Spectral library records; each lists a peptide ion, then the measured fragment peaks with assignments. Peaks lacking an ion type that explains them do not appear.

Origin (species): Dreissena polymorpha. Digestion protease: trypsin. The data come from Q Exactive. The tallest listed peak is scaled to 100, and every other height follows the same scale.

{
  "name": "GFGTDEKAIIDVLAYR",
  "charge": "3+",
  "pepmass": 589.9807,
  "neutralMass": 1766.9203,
  "ions": [[136.075,19,"Y immonium"],[158.092,13,"y1-NH3"],[175.119,51,"y1"],[177.102,100,"a2"],[201.123,10,"internal ID-CO"],[205.097,23,"b2"],[217.081,6,"internal TD"],[229.118,6,"internal ID"],[245.076,12,"internal DE"],[321.154,11,"y2-NH3"],[328.185,7,"internal IDV"],[329.183,6,"internal EKA"],[338.181,12,"y2"],[403.146,7,"internal GTDE"],[409.220,47,"y3"],[522.303,62,"y4"],[621.371,52,"y5"],[736.399,77,"y6"],[788.352,11,"b8-H2O"],[806.369,26,"b8"],[849.481,51,"y7"],[901.449,6,"b9-H2O"],[919.453,24,"b9"],[962.567,30,"y8"],[1033.603,39,"y9"],[1147.568,9,"b11"],[1161.696,7,"y10"]]
}
Conf.: secure

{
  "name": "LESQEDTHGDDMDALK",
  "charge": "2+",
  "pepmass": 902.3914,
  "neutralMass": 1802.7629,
  "ions": [[129.103,59,"y1-H2O"],[130.087,50,"y1-NH3"],[147.113,100,"y1"],[215.139,64,"a2"],[216.098,42,"internal SQ"],[230.114,14,"internal QE-CO"],[239.114,13,"internal TH"],[243.134,87,"b2"],[258.107,12,"internal QE"],[260.197,45,"y2"],[312.153,8,"b3-H2O"],[327.131,10,"internal ESQ-H2O"],[330.164,13,"b3"],[331.233,51,"y3"],[345.140,15,"internal ESQ"],[446.261,10,"y4"],[460.165,10,"internal SQED"],[577.300,40,"y5"],[692.330,14,"y6"],[729.301,11,"y13-NH3++"],[781.325,44,"y14++"],[846.351,12,"y8-H2O"],[864.383,80,"y8"],[922.394,10,"b8-H2O"],[940.405,13,"b8"],[1001.434,50,"y9"],[1102.488,37,"y10"],[1112.444,9,"b10"],[1200.470,10,"y11-NH3"],[1217.519,29,"y11"],[1227.471,14,"b11"],[1346.536,11,"y12"],[1473.539,16,"b13"],[1526.577,10,"b14-H2O"],[1544.575,31,"b14"]]
}
Conf.: secure

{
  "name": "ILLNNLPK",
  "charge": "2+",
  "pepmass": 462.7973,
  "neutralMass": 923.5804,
  "ions": [[70.066,33,"P immonium"],[84.081,9,"K-NH3 immonium"],[86.097,100,"L/I immonium"],[87.056,1,"N immonium"],[129.102,10,"y1-H2O"],[130.086,4,"y1-NH3"],[147.112,6,"y1"],[199.180,23,"a2"],[226.154,3,"y2-H2O"],[227.176,9,"b2"],[228.135,5,"internal LN"],[229.091,3,"internal NN"],[244.165,16,"y2"],[342.176,10,"internal LNN"],[455.260,4,"internal LLNN"],[471.290,1,"y4"],[585.332,4,"y5"],[698.420,11,"y6"],[811.495,3,"y7"]]
}
Conf.: secure